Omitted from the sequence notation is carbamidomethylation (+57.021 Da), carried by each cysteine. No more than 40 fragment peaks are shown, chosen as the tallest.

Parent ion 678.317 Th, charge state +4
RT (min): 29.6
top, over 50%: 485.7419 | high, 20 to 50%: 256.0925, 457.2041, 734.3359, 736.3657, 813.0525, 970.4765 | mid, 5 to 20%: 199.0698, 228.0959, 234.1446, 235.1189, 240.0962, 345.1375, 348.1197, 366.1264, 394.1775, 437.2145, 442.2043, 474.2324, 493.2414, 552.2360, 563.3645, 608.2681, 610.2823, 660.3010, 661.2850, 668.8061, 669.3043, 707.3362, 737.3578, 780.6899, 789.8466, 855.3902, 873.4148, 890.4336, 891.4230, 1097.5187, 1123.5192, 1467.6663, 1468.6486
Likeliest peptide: GSEPSTEHSQKEVTQDPHKDVCSK, high, 90%
PTMs: only the fixed ones; Theoretical neutral mass: 2709.2300 Da; Share of listed intensity explained: 58%; Bond coverage: 11 of 23; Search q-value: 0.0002; Observed mass: 2709.239 Da; Residues the ladder does not order: G1-E3, S5-E12, V13-D16
Annotation: y2+ +SK = 234.14, y3+ +C = 394.18, y4+ +V = 493.24, y5+ +D = 608.27, y6+ +K = 736.37, y7+ +H = 873.41, y7++ = 437.21, y8+ +P = 970.48, y8++ = 485.74, y12++ = 707.34, y20+++ = 780.69, y21+++ +P = 813.05, b23+++ = 855.39, y15-NH3++ = 891.42, b3-H2O+ = 256.09, PH internal = 235.12, TQD internal = 345.14

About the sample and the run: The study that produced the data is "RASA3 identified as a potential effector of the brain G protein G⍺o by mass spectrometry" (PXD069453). The sample was taken from Mus musculus. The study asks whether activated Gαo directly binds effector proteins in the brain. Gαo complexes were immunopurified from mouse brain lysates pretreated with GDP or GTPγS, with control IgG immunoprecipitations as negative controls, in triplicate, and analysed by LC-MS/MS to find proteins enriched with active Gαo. Sample details: material: whole brain lysate immunoprecipitate; treatment: anti-Gαo IP, GDP; dose: 100 µM nucleotide; extract: gel plug in-gel tryptic digest. The proteins were cleaved with trypsin. Instrument for these spectra: Q Exactive Plus.